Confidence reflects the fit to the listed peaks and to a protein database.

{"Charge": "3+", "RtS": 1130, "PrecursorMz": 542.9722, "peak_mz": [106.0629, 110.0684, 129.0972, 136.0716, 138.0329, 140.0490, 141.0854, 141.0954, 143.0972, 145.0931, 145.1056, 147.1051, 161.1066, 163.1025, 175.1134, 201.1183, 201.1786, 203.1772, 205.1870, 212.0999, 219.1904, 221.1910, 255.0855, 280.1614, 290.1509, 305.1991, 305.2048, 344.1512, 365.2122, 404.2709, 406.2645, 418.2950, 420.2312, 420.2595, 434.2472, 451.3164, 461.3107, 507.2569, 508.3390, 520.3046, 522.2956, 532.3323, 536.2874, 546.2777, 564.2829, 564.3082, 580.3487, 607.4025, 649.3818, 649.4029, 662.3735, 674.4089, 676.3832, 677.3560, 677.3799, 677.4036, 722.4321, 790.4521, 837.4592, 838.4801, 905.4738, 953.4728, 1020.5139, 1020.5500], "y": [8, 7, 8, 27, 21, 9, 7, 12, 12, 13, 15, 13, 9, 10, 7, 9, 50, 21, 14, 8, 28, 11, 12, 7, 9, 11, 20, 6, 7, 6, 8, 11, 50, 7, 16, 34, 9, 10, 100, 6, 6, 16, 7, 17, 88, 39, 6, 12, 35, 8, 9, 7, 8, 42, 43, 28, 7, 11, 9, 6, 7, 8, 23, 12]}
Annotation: y1 = 451.3164 | y2 = 508.3390 | y3 = 607.4025 | y4 = 722.4321 | y5 = 837.4592 | b1 = 420.2312 | b3 = 564.2829 | b4 = 677.3799 | b5 = 790.4521 | b6 = 905.4738 | b7 = 1020.5139 | b3-18 = 546.2777 | a4 = 649.3818
Possible sequences:
* [iTRAQ8plex]-DSGILDDVGK[iTRAQ8plex], probability 0.99
Modified residues: an iTRAQ 8-plex tag on the N-terminus and an iTRAQ 8-plex tag on K10
Molecular formula: C56[13C]14H119N17[15N]2O24
Explained intensity: 40%
Backbone bonds with an ion: 8 of 9
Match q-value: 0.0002
Observed mass: 1625.895 Da
Order not fixed by the main ion series: S2-G3

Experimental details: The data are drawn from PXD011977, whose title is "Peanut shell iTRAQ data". The sample was taken from Arachis hypogaea. The digest was prepared with trypsin. MS used: TripleTOF 5600.